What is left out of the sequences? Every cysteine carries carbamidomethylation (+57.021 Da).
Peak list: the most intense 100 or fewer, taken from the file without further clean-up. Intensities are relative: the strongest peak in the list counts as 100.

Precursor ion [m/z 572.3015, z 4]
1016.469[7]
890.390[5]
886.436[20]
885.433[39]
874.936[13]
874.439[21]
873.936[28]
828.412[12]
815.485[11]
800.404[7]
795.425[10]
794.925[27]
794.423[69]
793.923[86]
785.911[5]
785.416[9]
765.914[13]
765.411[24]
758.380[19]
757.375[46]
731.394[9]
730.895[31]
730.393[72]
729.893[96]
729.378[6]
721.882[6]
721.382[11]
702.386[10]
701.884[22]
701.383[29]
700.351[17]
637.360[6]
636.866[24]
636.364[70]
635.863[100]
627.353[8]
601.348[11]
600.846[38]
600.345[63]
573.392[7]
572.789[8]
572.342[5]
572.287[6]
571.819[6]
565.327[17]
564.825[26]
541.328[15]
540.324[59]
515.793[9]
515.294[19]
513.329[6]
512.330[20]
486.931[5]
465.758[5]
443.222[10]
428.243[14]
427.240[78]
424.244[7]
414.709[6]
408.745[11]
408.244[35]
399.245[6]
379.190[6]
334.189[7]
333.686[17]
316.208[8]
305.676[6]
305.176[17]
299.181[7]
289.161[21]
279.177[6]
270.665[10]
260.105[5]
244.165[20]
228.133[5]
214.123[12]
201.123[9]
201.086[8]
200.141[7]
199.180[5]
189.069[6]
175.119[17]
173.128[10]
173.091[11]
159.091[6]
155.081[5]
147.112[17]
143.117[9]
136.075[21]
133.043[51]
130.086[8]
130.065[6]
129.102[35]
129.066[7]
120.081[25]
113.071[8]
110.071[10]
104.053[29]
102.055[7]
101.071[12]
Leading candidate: RAAQLCGAGMAAVVDKIRENR
Probability correct: 0.99
Alternatives: none
Modifications: only the fixed ones
Explained intensity: 83%
Protein match: Hexokinase-1 (HK1, P19367)
Organism: Homo sapiens
Measured neutral mass: 2285.177 Da
Order not fixed by the main ion series: R1-A3, I17-E19
Annotation: y11++ (635.863), y13++ (729.893), y15++ (793.923), b4+ (427.240), y13++ 13C (730.393), y11++ 13C (636.364), y15++ 13C (794.423), y10++ (600.345), b5+ (540.324), Imm-C(cam) (133.043), b7+ (757.375), b9+ (885.433), y10++ 13C (600.846), y6++ (408.244), y13++ 13C2 (730.895), Imm-M (104.053), y12++ (701.383), y16++ (873.936), y15++ 13C2 (794.925), y9++ (564.825), y11++ 13C2 (636.866), y14++ (765.411), y12++ 13C (701.884), y16++ 13C (874.439), y2+ (289.161), a5+ (512.330), b9+ 13C (886.436), b7+ 13C (758.380), y8++ (515.294), y1+ (175.119), b6+ (700.351), y9++ 13C (565.327), b5+ 13C (541.328), b4+ 13C (428.243), y14++ 13C (765.914), y16++ 13C2 (874.936), Imm-Q (101.071), b8+ (828.412), b4++ (214.123), y13-NH3++ (721.382), y6++ 13C (408.745), y10++ 13C2 (601.348), y6+ (815.485), b9++ (443.222), b5++ (270.665), y15++ 13C3 (795.425), y12++ 13C2 (702.386), y8++ 13C (515.793), y13++ 13C3 (731.394), y15-NH3++ (785.416), y11-NH3++ (627.353), b16++ (800.404), Imm-E (102.055), y11+++ (424.244), b3+ (299.181), internal-GA (129.066), b10+ (1016.469), a4+ (399.245), b8++ (414.709), y13-NH3++ 13C (721.882), a7+ (729.378), internal-GM (189.069), a5+ 13C (513.329), b7++ (379.190), internal-AGM (260.105), y15-NH3++ 13C (785.911), y7++ (465.758), y13+++ (486.931)

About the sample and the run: Species of origin: Homo sapiens. Sample details: material: ejaculated spermatozoa. Proteins were subjected to digestion with trypsin. MS/MS fragmentation: HCD.